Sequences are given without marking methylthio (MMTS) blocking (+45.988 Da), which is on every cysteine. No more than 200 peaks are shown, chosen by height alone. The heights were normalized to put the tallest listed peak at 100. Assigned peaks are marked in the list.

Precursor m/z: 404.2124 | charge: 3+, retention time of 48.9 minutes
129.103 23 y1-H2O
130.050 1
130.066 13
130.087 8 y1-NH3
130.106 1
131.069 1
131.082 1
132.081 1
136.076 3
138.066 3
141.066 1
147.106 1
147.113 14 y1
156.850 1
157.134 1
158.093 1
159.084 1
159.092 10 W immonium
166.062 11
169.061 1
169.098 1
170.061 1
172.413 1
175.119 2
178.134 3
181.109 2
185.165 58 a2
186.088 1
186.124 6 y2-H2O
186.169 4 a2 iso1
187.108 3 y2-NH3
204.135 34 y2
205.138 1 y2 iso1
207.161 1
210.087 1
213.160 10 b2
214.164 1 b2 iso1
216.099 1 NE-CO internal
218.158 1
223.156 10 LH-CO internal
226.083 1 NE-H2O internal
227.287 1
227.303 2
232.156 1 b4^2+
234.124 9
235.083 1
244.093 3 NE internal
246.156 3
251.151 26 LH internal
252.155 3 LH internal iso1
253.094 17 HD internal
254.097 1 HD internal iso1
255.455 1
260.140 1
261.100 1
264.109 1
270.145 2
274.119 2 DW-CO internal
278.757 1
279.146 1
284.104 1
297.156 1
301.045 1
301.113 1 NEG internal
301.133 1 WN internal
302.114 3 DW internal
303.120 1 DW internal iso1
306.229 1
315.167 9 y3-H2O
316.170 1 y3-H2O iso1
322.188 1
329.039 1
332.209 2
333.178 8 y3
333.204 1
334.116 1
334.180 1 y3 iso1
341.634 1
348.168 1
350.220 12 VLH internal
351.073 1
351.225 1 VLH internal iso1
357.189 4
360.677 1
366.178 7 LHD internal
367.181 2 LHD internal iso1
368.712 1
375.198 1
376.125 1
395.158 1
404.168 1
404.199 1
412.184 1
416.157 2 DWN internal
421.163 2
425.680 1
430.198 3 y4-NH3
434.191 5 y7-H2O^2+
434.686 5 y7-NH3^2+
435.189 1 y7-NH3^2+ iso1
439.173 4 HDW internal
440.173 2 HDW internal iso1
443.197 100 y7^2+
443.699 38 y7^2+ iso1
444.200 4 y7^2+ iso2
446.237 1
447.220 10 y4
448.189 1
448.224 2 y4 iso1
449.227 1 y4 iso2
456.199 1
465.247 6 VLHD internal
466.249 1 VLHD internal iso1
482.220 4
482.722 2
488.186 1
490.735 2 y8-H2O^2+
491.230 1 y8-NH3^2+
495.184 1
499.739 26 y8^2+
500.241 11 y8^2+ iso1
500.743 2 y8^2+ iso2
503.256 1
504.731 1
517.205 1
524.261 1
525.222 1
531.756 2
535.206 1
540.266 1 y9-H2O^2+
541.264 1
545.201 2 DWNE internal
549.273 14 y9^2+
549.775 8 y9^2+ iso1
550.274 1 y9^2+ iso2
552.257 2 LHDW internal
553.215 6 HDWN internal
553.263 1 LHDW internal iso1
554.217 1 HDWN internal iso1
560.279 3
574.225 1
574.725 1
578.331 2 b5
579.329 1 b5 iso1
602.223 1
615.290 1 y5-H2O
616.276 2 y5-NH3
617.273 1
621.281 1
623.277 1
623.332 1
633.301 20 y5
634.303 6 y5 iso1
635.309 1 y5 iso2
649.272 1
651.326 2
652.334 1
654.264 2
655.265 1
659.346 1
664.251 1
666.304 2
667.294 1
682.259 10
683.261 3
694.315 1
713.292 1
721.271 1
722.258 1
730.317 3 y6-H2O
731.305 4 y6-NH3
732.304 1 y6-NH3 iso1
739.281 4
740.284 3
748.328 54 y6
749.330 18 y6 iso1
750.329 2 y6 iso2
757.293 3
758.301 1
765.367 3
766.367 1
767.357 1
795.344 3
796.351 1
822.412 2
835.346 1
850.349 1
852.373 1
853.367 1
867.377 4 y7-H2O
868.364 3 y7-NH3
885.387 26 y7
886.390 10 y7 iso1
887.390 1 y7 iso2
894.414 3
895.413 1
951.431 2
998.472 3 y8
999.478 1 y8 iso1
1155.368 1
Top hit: IVLHDWNEGK 0.99
Error: +0.9 ppm
Intensity explained: 79%
Order not shown by the fragments: none

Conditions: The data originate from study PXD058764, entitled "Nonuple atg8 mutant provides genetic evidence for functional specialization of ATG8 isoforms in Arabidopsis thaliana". The sample comes from Arabidopsis thaliana. Conditions of this sample: strain: Col-0; material: seedlings, 7-day-old; extract: streptavidin pull-down of biotinylated proteins, on-bead trypsin digest. Digestion protease: trypsin. The instrument was Orbitrap Exploris 480, and the fragmentation method was HCD.